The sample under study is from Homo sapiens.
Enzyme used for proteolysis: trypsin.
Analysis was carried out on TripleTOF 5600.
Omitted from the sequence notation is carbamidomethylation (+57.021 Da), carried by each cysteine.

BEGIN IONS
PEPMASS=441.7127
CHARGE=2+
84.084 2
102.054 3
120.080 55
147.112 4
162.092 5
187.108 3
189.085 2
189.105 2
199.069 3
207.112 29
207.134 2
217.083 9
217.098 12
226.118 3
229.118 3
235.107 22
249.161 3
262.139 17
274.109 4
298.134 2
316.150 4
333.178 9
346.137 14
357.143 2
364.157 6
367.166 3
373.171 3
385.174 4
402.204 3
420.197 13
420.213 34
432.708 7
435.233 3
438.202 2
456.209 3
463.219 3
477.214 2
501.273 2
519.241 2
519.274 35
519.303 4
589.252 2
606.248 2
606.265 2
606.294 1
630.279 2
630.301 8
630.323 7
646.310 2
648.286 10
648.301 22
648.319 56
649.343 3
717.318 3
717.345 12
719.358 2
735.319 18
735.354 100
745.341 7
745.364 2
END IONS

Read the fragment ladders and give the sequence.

The precursor m/z of 441.7127 at charge 2+ translates to a neutral mass of 881.411 Da.

The y series goes from the C-terminus, and its starting value is water plus a proton (19.018):
y1 147.112: +128.094 = K
y2 262.139: +115.027 = D
y3 333.178: +71.039 = A
y4 420.213: +87.035 = S
y5 519.274: +99.061 = V
y6 648.319: +129.045 = E
y7 735.354: +87.035 = S
Interval from the last y ion to the full peptide (MH+): 147.06 = F

b series | from N-terminus | start H+ (1.007):
b2 235.107: +234.100 = maybe A + Y, or F + S, or H + P; order not shown
b3 364.157: +129.050 = E
b4 463.219: +99.062 = V

The peptide in the match is FSEVSADK, at 881.413 Da by calculation.

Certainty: almost certain
Peaks accounted for: imm(E) (102.054), imm(F) (120.080), y1 (147.112), int VS (187.108), int SE-CO (189.085), a2 (207.112), int SE (217.083), b2-H2O (217.098), int EV (229.118), b2 (235.107), y2 (262.139), y3-NH3 (316.150), y3 (333.178), b3-H2O (346.137), b3 (364.157), int VSAD (373.171), y4-H2O (402.204), y4 (420.213), parent-H2O²⁺ (432.708), b4 (463.219), y5-H2O (501.273), y5 (519.274), y6-H2O (630.301), y6 (648.319), y7-H2O (717.345), y7 (735.354)